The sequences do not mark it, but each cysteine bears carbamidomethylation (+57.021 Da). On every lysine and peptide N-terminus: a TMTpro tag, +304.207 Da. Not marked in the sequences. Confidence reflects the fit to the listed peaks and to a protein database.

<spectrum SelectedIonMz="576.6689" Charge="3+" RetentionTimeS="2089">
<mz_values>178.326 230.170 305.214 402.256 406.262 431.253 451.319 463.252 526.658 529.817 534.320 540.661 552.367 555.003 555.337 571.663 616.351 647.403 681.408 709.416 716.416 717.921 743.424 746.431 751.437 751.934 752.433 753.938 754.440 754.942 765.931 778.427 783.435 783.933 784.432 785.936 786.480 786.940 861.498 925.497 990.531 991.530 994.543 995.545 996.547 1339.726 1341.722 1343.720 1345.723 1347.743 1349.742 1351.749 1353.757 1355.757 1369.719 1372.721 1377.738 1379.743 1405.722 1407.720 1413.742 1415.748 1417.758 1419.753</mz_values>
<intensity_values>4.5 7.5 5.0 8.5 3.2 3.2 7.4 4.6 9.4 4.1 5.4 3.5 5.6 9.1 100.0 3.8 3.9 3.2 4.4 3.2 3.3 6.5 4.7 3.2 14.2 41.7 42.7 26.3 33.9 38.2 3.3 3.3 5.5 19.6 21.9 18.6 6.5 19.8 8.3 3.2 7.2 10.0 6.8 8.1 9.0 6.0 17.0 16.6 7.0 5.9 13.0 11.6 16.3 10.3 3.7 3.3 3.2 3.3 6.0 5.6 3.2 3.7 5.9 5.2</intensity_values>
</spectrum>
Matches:
1. TAGLRPM[Oxidation]ETK (confidence 90%)
Modifications: oxidation on M7
Calculated monoisotopic mass: 1726.9897 Da
Mass error: -2.8 ppm
Intensity explained: 24%
Cleavages seen: 7 of 9
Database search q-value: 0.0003
Protein: Glycylpeptide N-tetradecanoyltransferase 1 (NMT1, P30419)
Protein positions: 335-344
Protein's organism: Homo sapiens
Measured neutral mass: 1726.985 Da
Stretches of unproven order: A2-G3, P6-M7
Peak assignments:
451.319: y1
552.367: y2
681.408: y3
925.497: y5
463.252: y5++
406.262: b1
534.320: b3
647.403: b4
402.256: b5++
861.498: y5-CH4SO
431.253: y5-CH4SO++
786.480: b5-NH3
555.337: precursor-CH4SO+++
305.214: tag ion

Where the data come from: organism=Homo sapiens. The sample: strain: SK-N-BE(2)C; material: cells; medium: DMEM with 10% fetal bovine serum; mixed conditions: Regorafenib vs DMSO vehicle, DHODH shRNA knockdown vs LacZ control; fraction: fraction 7. Proteins were subjected to digestion with trypsin. Spectra were recorded on Orbitrap Fusion Lumos using HCD fragmentation.